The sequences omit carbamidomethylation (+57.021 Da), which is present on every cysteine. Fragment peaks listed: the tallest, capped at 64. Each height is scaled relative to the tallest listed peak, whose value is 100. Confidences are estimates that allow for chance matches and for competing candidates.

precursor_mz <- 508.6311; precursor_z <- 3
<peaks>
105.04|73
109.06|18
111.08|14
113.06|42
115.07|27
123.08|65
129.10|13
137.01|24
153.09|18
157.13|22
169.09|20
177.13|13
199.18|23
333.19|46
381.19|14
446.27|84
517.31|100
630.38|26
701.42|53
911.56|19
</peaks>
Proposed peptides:
1. LLDPSSPLALALSAR (90%)
Modified residues: none; Calculated mass: 1522.8719 Da; Precursor mass error: -0.3 ppm; Matched intensity: 49%; Bonds covered: 6 of 14; Measured neutral mass: 1522.871 Da
Fragment matches:
a2 199.18
y3 333.19
y4 446.27
y5 517.31
y6 630.38
y7 701.42
y9 911.56

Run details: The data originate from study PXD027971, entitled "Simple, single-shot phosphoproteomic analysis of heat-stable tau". Organisms in this study: Macaca mulatta and Rattus norvegicus. Experimental condition: material: dorsolateral prefrontal cortex; time: 19.5 years of age; age group: aged, low tau phosphorylation; extract: heat-stable fraction, total lysate (unenriched). Enzymatic digestion was performed using trypsin. Tandem mass spectra were obtained on Q Exactive.